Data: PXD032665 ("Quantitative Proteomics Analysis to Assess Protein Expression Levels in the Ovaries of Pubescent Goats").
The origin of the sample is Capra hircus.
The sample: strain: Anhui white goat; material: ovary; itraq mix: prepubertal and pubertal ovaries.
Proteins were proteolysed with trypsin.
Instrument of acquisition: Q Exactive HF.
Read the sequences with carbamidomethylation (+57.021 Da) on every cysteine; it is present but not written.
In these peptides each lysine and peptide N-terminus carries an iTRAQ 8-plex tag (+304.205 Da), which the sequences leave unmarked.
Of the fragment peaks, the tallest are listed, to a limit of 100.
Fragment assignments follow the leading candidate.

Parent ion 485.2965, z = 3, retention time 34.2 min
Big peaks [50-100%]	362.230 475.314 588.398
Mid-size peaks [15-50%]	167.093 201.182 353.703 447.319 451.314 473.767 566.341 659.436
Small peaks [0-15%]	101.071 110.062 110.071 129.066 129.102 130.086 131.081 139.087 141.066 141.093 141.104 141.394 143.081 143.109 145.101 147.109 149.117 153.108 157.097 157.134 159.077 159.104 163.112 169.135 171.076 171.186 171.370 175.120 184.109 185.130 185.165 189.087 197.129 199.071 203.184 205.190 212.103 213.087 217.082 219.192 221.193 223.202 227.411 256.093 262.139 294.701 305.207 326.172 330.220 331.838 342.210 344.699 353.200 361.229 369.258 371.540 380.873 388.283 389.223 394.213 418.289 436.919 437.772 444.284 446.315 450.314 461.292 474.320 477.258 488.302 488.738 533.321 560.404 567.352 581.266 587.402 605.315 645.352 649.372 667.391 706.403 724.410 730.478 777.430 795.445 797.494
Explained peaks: 101.071 internal-AG-CO | 129.066 internal-AG | 131.081 internal-GT-CO | 141.066 internal-GT-H2O | 143.081 internal-AA | 159.077 internal-GT | 189.087 internal-TD-CO | 199.071 internal-TD-H2O | 217.082 internal-TD | 353.703 y4-H2O++ | 362.230 b1 | 389.223 y5-H2O++ | 447.319 a2 | 451.314 y1 | 475.314 b2 | 560.404 a3 | 566.341 y2 | 588.398 b3 | 649.372 y3-H2O | 659.436 b4 | 667.391 y3 | 706.403 y4-H2O | 724.410 y4 | 730.478 b5 | 777.430 y5-H2O | 795.445 y5
Sequence: GLLAAGTDK
Match probability: 99%
Also possible: -
PTMs: only the fixed ones | Molecular formula: C50[13C]14H112N16[15N]2O19 | Mass error: -5.8 ppm | Share of listed intensity explained: 54% | Bonds covered: 8 of 8 | From protein: Intraflagellar transport protein 140 homolog (IFT140, A0A452EZ13) | Organism: Capra hircus | Observed mass: 1452.868 Da